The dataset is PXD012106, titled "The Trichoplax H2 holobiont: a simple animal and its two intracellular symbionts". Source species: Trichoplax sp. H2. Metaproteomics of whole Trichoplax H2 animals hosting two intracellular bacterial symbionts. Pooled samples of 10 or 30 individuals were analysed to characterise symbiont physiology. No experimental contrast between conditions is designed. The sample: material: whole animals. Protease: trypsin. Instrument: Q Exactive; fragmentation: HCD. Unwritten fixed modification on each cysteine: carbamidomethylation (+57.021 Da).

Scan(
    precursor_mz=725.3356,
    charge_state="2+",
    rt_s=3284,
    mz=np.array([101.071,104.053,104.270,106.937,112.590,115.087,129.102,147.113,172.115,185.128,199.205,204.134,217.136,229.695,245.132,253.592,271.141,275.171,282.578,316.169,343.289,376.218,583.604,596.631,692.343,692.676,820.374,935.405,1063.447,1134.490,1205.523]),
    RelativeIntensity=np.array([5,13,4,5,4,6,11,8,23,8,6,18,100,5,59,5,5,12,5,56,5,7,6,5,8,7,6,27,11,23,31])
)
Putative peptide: MLAAQDDNTNTAGK, probability 99%
Molecular formula: C57H96N18O24S | Theoretical neutral mass: 1448.6566 Da | Precursor error: +0.1 ppm | Share of listed intensity explained: 68% | Bonds covered: 8 of 13 | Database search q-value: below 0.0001 | From protein: Ras-related protein Rab-21 (TRIADDRAFT_61818, B3SC18) | Position in protein: 170-183 | Measured neutral mass: 1448.657 Da
Fragment annotation: {"101.07": "imm. Q", "104.05": "imm. M", "129.10": "y(1)-H2O", "147.11": "y(1)", "185.13": "internal LA", "204.13": "y(2)", "217.14": "a(2)", "245.13": "b(2)", "271.14": "internal AAQ", "275.17": "y(3)", "316.17": "b(3)", "376.22": "y(4)", "820.37": "y(8)", "935.41": "y(9)"}